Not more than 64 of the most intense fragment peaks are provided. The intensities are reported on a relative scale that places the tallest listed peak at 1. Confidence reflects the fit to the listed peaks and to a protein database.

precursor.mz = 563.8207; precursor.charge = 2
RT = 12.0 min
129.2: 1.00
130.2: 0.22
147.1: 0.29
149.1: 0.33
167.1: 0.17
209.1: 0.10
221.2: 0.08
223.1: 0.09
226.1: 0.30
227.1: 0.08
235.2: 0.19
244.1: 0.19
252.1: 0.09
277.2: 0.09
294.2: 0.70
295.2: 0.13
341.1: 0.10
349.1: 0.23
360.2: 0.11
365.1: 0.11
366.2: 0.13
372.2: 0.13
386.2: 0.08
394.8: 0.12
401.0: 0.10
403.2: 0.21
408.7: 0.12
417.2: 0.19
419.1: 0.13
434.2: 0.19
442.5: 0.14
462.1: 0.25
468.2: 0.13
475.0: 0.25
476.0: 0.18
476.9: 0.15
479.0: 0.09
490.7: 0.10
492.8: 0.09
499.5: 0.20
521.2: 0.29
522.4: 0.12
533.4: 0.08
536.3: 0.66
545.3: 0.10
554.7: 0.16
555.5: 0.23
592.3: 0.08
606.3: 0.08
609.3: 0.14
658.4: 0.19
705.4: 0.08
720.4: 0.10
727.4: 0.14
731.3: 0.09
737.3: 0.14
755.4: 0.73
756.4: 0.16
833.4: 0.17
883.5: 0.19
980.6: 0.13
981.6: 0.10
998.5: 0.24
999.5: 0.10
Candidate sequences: {"KDKPHNIFK": "99%"}
PTMs: none
Chemical formula: C52H83N15O13
Calculated mass: 1125.6295 Da
Matched intensity: 45%
Backbone bonds with an ion: 8 of 8
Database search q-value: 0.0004
From protein: DnaJ homolog subfamily B member 1 (DNAJB1, P25685)
Species: Homo sapiens
Peptide ends: one end was not made by the enzyme
Order taken from the database: none
Peak annotations: 129.2 y1-H2O; 147.1 y1; 226.1 b2-H2O; 244.1 b2; 277.2 y2-NH3; 294.2 y2; 372.2 b3; 521.2 y4; 522.4 y4 M+1; 554.7 precursor-H2O 2+; 606.3 b5; 658.4 y5; 720.4 b6; 755.4 y6; 756.4 y6 M+1; 833.4 b7; 883.5 y7; 980.6 b8; 981.6 b8 M+1; 998.5 y8; 999.5 y8 M+1

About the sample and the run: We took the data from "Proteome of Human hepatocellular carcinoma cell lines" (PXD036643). Sample organism: Homo sapiens. Cells lysed in T-PER with sonication, FASP trypsin digestion, high-pH reversed-phase tip fractionation into six fractions; nanoLC C18 80-min gradient on Orbitrap Fusion Lumos, DDA with HCD and ion-trap MS2. Sample details: run type: fraction series; strain: HCCLM3; material: cultured cells; health: hepatocellular carcinoma; medium: DMEM with 10% fetal bovine serum; extract: whole-cell lysate tryptic peptides, high-pH reversed-phase fractionated; fraction: 4. The protease here was trypsin. Fragmentation technique: HCD. Fragment tolerance: 0.5 m/z.